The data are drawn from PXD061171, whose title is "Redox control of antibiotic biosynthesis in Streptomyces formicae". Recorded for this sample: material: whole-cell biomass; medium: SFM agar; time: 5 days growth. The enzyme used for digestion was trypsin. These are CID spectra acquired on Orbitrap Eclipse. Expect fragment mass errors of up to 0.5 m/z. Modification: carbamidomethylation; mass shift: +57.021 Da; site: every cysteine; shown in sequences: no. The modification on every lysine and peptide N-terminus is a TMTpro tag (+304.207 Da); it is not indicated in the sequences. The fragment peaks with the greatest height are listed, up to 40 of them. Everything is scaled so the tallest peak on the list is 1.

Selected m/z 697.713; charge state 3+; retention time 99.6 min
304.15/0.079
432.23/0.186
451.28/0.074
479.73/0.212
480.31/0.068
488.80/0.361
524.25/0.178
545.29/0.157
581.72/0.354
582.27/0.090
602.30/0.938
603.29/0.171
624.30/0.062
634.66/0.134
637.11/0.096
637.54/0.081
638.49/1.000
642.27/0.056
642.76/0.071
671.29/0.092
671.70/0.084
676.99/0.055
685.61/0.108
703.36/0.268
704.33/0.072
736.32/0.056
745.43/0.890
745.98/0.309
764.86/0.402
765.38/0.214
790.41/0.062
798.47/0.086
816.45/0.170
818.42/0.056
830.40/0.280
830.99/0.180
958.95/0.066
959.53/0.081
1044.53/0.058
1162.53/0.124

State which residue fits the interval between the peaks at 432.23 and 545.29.
The observed gap, 113.06, agrees with the residue mass of leucine or isoleucine (L/I), 113.08.

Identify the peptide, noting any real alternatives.
  LDGAESVADLLTGLQER, 99%

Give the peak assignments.
y2 (304.15); y3 (432.23); y4 (545.29); y5 (602.30); y6 (703.36); y7 (816.45); y9 (1044.53); b5 (790.41); b7(2+) (488.80); b8(2+) (524.25); b9 (1162.53); b9(2+) (581.72); b10(2+) (638.49); b12(2+) (745.43); b14(2+) (830.40); b16(2+) (958.95); y7-H2O (798.47); y12-H2O(2+) (642.27); b12-H2O(2+) (736.32); b13-H2O(2+) (764.86); y5 isotope (603.29); y6 isotope (704.33)

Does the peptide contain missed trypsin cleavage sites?
Count: 0.